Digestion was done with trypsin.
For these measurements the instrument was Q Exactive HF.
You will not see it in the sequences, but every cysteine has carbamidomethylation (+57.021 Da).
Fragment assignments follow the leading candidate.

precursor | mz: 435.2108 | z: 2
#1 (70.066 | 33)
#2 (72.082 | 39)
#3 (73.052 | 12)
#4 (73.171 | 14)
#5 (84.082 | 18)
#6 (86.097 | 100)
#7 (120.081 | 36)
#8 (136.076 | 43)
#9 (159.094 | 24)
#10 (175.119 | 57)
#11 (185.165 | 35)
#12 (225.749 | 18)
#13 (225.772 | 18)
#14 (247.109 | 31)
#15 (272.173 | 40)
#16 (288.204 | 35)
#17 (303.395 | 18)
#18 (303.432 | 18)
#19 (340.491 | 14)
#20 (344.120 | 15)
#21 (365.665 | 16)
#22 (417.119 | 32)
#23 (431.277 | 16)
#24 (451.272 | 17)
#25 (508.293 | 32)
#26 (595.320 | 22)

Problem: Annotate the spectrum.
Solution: {"175.12": "y1", "288.20": "y2", "451.27": "y3", "508.29": "y4", "595.32": "y5", "344.12": "b3-H2O", "247.11": "a2", "86.10": "imm L/I", "136.08": "imm Y"}

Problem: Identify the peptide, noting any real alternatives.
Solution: [-17.0265]-QYSGYLR, probability 99%

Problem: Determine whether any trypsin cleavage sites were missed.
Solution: Zero missed sites.

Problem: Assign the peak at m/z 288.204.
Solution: m/z 288.204 is identified as y2, representing the last 2 residues (LR), charge 1+.